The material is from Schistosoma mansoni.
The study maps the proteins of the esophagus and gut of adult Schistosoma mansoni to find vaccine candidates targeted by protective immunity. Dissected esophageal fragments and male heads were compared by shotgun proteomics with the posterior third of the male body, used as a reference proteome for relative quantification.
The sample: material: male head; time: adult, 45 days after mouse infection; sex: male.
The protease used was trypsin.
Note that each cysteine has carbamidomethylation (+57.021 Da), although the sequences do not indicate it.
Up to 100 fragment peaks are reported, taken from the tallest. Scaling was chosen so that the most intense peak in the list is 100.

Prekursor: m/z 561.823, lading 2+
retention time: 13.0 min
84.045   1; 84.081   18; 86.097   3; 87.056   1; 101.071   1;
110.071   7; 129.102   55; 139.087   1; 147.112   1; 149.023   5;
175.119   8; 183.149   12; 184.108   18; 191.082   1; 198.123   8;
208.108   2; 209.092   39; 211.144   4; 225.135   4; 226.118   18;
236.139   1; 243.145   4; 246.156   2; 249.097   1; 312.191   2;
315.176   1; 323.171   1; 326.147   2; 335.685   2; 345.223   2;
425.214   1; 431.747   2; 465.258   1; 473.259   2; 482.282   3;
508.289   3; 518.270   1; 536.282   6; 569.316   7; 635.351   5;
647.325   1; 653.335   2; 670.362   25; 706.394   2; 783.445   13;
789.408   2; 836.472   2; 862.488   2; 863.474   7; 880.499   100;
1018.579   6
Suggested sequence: NKPITSHVAR
P(correct): 0.99
Modifications: none; Share of listed intensity explained: 63%; Cleavages seen: 8 of 9; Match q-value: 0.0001; Measured neutral mass: 1121.631 Da; Residues the ladder does not order: N1-K2
Marked peaks:
880.499 → y8
670.362 → y6
226.118 → b2-NH3
84.081 → imm. K-NH3
783.445 → y7
183.149 → internal-PI-CO
175.119 → y1
110.071 → imm. H
569.316 → y5
863.474 → y8-NH3
536.282 → internal-PITSH
635.351 → internal-PITSHV
243.145 → b2
211.144 → internal-PI
225.135 → b2-H2O
482.282 → y4
86.097 → imm. L/I
862.488 → y8-H2O
246.156 → y2
431.747 → y8-H2O^2
326.147 → internal-TSH
345.223 → y3
335.685 → y6^2
653.335 → y6-NH3
312.191 → internal-PIT
425.214 → internal-TSHV
87.056 → a1
465.258 → y4-NH3
323.171 → b3-NH3